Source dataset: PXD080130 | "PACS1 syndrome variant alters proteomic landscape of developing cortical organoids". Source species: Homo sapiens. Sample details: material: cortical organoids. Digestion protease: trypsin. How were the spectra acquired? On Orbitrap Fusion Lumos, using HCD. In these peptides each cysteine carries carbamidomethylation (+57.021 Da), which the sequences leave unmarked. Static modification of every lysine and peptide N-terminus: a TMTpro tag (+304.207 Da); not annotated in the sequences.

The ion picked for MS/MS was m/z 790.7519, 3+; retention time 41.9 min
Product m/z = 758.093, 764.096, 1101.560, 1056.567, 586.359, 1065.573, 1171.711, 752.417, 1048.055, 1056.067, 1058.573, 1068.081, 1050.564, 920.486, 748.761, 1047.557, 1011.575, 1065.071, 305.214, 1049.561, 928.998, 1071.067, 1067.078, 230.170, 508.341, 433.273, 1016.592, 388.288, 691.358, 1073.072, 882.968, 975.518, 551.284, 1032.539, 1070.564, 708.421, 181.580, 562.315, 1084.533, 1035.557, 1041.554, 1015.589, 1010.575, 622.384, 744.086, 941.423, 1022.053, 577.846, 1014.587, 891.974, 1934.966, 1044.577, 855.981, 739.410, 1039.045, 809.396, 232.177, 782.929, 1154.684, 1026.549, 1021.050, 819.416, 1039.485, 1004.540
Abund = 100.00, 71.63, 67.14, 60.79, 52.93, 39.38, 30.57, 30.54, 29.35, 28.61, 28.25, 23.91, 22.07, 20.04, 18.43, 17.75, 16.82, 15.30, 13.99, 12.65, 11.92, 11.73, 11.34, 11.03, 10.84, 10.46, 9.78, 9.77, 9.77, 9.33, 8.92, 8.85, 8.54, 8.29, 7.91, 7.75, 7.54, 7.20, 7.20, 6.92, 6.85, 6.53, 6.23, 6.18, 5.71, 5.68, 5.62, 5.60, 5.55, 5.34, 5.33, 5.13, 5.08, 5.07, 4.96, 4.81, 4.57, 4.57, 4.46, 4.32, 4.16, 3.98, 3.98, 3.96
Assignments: 508.34 (y2), 708.42 (y4), 1171.71 (y8), 586.36 (y8^2), 433.27 (b1), 562.32 (b2), 691.36 (b3), 819.42 (b4), 975.52 (b5), 1032.54 (b6), 1154.68 (y8-NH3), 577.85 (y8-NH3^2), 855.98 (y13-H3PO4^2), 1101.56 (b7-H3PO4), 551.28 (b7-H3PO4^2), 782.93 (b11-H3PO4^2), 882.97 (b13-H3PO4^2), 1004.54 (a6), 758.09 (p-H3PO4^3), 305.21 (whole tag)
Assignment: QEEQRGS(+79.97)PPLRAEGK
Confidence: 0.99
Other possibilities: none
Modifications: phosphorylation on S7 | Formula: C85[13C]14H167N26[15N]4O34P | Backbone bonds with an ion: 9 of 14 | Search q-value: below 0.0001 | Organism: Homo sapiens | Order not fixed by the main ion series: P8-R11, A12-E13, G14-K15